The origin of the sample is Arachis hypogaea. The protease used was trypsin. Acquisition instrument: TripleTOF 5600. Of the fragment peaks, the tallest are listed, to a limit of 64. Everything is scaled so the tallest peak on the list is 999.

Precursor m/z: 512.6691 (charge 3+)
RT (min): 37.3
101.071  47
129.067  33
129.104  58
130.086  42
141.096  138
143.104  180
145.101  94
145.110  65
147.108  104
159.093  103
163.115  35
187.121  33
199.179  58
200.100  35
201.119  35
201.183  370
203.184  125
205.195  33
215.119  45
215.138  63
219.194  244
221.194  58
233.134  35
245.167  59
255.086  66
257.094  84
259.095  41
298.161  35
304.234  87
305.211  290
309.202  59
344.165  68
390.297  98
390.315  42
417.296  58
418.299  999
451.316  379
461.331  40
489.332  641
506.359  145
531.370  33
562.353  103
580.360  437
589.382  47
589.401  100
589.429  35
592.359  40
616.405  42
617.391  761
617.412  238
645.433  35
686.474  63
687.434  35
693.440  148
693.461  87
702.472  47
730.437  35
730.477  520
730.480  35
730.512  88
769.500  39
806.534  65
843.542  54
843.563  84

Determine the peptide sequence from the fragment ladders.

Neutral mass 1534.985 Da (precursor m/z 512.6691, 3+).

y ladder, read from the C-terminal end, beginning with water plus a proton (19.018):
y1 451.316: +432.298 = K(+304.21)
y2 580.360: +129.044 = E
y3 693.440: +113.080 = L/I
y4 806.534: +113.094 = L/I
Gap from the last y ion to MH+: 729.46 = residues not identified by this step

The b series goes from the N-terminus, and its starting value is a proton (1.007):
b1 418.299: +417.292 = L/I with the terminal +304.21
b2 489.332: +71.033 = A
b3 617.391: +128.059 = Q
b4 730.477: +113.086 = L/I
b5 843.563: +113.086 = L/I
From the last b ion to the whole peptide (MH+ - H2O): 674.42 = residues not identified by this step

The spectrum is assigned to (+304.21)-LAQLLIEK(+304.21), calculated mass 1534.991 Da. Caveat: nothing in these steps tells L from I.

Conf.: 99%
Peak labels: {"y1": 451.316, "y2": 580.360, "y3": 693.440, "y4": 806.534, "b1": 418.299, "b2": 489.332, "b3": 617.391, "b4": 730.477, "b5": 843.563, "y2-H2O": 562.353, "a1": 390.297, "a2": 461.331, "a3": 589.401, "imm Q": 101.071, "tag ion": 305.211}